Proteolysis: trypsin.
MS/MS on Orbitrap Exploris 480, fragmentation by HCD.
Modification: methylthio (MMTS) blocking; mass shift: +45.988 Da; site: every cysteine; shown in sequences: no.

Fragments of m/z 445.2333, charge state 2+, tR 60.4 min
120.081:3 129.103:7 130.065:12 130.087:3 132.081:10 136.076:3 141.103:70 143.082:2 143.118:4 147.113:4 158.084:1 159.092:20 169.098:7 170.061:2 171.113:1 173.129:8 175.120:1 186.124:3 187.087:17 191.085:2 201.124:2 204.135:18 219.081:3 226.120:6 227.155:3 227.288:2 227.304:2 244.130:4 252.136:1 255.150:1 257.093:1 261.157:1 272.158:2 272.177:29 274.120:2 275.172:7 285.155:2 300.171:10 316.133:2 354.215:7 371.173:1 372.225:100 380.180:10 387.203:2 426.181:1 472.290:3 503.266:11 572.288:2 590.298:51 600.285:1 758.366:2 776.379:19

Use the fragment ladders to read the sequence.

The precursor ion (m/z 445.2333, charge 2+) has a neutral mass of 888.452 Da.

Reading the y ions from the C-terminus, with water plus a proton (19.018) as the start:
y1 147.113: +128.095 = K
y2 204.135: +57.022 = G
y3 275.172: +71.037 = A
y4 372.225: +97.053 = P
y5 503.266: +131.041 = M
y6 590.298: +87.032 = S
y7 776.379: +186.081 = W
End of the y ladder to MH+: 113.08 = L/I

b series, reading in from the N-terminus, initial value a proton (1.007):
b2 300.171: +299.164 = a gap that fits L/I + W (order open)
b3 387.203: +87.032 = S

Calculated mass 888.453 Da; matched peptide LWSMPAGK. The mass differences alone cannot distinguish L from I.

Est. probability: 0.99
What each peak is: 129.103 -> y1-H2O; 130.087 -> y1-NH3; 141.103 -> int(PA-CO); 147.113 -> y1; 159.092 -> Imm-W; 169.098 -> int(PA); 186.124 -> y2-H2O; 191.085 -> int(SM-CO); 204.135 -> y2; 219.081 -> int(SM); 226.120 -> int(PAG); 252.136 -> y5^2; 272.177 -> a2; 274.120 -> int(WS); 275.172 -> y3; 300.171 -> b2; 316.133 -> int(SMP); 354.215 -> y4-H2O; 372.225 -> y4; 380.180 -> y7-NH3^2; 387.203 -> b3; 503.266 -> y5; 572.288 -> y6-H2O; 590.298 -> y6; 758.366 -> y7-H2O; 776.379 -> y7